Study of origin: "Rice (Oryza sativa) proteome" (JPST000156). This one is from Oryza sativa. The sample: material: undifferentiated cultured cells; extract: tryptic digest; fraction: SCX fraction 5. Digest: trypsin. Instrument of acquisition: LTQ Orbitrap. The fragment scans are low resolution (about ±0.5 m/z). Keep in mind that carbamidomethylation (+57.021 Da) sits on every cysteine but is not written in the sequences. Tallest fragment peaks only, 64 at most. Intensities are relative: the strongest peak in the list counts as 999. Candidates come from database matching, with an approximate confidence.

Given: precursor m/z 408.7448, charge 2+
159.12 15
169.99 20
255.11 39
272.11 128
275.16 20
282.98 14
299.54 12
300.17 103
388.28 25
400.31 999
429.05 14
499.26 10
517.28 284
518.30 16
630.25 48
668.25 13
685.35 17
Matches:
1) WLEIAGK, near certain
Mods: none; Chemical formula: C39H61N9O10; Calculated mass: 815.4541 Da; Precursor error: +25.6 ppm; Backbone bonds with an ion: 4 of 6; Neutral mass: 815.475 Da
Fragment assignments: 275.16: y3+ | 388.28: y4+ | 517.28: y5+ | 630.25: y6+ | 300.17: b2+ | 499.26: y5-H2O+ | 272.11: a2+ | 518.30: y5+ isotope